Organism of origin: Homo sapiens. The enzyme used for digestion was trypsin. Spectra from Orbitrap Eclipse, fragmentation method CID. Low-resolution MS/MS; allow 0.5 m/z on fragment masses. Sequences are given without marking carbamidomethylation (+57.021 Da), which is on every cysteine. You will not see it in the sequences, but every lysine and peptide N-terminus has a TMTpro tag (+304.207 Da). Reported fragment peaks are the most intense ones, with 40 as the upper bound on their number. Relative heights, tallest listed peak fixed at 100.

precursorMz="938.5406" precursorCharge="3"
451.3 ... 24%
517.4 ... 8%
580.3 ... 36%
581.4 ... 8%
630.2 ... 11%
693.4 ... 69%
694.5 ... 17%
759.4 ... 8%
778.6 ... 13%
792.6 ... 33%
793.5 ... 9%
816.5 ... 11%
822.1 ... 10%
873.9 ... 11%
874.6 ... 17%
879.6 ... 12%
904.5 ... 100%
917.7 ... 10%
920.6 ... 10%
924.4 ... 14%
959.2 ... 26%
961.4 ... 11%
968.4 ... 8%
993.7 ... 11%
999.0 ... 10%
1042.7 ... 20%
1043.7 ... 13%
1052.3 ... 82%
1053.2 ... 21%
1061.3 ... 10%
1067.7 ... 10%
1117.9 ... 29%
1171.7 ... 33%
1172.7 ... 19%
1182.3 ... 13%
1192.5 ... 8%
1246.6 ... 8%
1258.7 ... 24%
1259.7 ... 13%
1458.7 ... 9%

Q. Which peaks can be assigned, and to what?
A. 451.3 y1+, 580.3 y2+, 693.4 y3+, 879.6 y5+, 1067.7 y7+, 1458.7 y10+, 778.6 y11++, 822.1 y12++, 517.4 b2+, 759.4 b4+, 816.5 b5+, 1042.7 b7+, 1171.7 b8+, 1258.7 b9+, 873.9 b13++, 924.4 b14++, 968.4 b15++, 1061.3 b17++, 1117.9 b18++, 1182.3 b19++, 959.2 b15-H2O++, 1052.3 b17-H2O++, 792.6 y4+ or b12++, 581.4 y2+ isotope, 694.5 y3+ isotope, 1043.7 b7+ isotope, 1172.7 b8+ isotope, 1259.7 b9+ isotope

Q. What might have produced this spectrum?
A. {"VIELGLLESPDIYTSSVLEK": 0.99}